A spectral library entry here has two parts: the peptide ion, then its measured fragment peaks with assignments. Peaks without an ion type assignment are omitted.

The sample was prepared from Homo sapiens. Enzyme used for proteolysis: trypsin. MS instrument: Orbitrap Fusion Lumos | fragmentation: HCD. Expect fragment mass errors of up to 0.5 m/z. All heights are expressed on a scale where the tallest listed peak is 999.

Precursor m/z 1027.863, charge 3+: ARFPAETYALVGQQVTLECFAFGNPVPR
136.0[722] = immonium Y
175.1[724] = y1
186.2[604] = y3 2+
200.2[969] = a2
228.2[759] = b2
272.2[885] = y2
468.5[548] = y4
639.3[691] = y6
766.8[730] = b14 2+
786.5[814] = y7
857.4[680] = y8
1004.5[563] = y9
1007.6[528] = b9
1107.6[857] = y10
1120.4[891] = b10
1121.5[645] = b10 iso1
1236.6[999] = y11
1237.5[552] = y11 iso1
1450.6[756] = y13
Match confidence: high